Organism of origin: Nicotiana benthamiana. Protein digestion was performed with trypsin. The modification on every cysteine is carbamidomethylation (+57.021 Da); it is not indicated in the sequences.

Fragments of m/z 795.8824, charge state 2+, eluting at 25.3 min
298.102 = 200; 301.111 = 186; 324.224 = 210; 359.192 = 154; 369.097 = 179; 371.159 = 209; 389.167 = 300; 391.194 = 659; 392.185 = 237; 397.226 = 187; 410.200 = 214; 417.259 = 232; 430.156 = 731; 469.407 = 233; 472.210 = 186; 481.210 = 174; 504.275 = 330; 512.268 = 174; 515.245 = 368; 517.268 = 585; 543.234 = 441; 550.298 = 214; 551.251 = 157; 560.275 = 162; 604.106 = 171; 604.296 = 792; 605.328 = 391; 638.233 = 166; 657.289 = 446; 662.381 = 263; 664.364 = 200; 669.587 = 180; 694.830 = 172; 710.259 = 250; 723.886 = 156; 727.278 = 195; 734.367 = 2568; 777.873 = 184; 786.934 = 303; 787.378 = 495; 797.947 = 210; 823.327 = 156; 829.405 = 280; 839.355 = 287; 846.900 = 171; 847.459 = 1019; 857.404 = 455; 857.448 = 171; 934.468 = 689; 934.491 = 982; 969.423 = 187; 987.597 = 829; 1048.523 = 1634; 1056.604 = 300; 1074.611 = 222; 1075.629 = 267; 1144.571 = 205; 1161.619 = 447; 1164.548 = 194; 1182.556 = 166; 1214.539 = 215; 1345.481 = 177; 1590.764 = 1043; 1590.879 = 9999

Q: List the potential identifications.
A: ANDELNSIETLSER (confidence 0.99)

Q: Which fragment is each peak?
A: y6+ at 734.367 | y9+ at 1048.523 | precursor+ at 1590.764 | y7+ at 847.459 | y8+ at 934.491 | b4+ at 430.156 | y3+ at 391.194 | precursor-NH3++ at 787.378 | b8+ at 857.404 | y10+ at 1161.619 | b6+ at 657.289 | b5+ at 543.234 | y5+ at 605.328 | a5+ at 515.245 | y4+ at 504.275 | a8+ at 829.405 | y10-NH3+ at 1144.571 | b7-NH3+ at 727.278 | b9-NH3+ at 969.423 | b3+ at 301.111 | y12-NH3++ at 694.830 | b11-H2O+ at 1182.556

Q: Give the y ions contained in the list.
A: y3, y4, y5, y6, y7, y8, y9 and y10.